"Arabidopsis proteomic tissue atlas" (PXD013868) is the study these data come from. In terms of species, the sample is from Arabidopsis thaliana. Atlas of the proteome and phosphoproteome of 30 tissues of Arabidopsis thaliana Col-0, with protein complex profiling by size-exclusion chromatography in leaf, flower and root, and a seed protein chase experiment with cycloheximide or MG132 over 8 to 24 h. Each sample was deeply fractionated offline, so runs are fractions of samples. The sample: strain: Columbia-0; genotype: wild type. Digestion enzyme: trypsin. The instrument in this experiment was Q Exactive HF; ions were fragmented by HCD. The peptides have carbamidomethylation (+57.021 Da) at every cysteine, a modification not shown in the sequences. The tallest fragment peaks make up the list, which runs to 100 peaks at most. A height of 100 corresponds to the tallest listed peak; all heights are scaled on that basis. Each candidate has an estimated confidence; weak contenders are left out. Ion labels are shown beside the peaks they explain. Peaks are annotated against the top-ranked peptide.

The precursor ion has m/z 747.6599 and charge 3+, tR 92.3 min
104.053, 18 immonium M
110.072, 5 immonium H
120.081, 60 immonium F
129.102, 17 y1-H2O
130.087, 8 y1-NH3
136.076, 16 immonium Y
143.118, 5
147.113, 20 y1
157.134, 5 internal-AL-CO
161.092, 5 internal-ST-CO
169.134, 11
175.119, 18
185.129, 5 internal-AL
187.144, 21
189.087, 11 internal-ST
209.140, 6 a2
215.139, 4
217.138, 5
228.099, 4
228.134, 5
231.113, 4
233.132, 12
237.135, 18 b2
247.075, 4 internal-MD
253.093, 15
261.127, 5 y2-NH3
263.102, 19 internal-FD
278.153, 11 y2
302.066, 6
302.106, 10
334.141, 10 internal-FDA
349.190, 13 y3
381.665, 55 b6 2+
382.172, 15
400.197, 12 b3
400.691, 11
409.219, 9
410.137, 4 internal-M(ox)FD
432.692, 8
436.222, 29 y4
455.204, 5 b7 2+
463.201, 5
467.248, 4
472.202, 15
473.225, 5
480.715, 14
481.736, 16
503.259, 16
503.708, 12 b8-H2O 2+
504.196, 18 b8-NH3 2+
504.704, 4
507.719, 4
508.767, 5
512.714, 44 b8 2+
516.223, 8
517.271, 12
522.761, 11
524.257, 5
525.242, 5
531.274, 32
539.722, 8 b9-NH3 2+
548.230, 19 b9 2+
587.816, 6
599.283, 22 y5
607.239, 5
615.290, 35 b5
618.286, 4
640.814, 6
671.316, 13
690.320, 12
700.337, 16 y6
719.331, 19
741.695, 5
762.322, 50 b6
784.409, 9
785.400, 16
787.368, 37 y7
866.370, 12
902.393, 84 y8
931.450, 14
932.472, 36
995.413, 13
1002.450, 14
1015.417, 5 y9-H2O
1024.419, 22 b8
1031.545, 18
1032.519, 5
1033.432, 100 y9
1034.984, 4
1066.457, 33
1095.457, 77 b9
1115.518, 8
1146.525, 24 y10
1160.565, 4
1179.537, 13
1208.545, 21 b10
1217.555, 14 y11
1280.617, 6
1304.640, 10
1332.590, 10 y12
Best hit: HVYTNM(ox)FDALMDSTYSAMK, probability 99%
Mods: oxidation on M6
Calculated mass: 2239.9588 Da
Explained intensity: 62%
Neutral mass: 2239.958 Da
Order not shown by the fragments: H1-V2, T4-N5
Likely interfering peptide: DHDKPIQQVIAEM(ox)TDGGVDR [z=3] - y1 175.12, b2 253.09, y5 503.26, y6 618.29, y7 719.33, y8 866.37, y9 995.41, y11 1179.54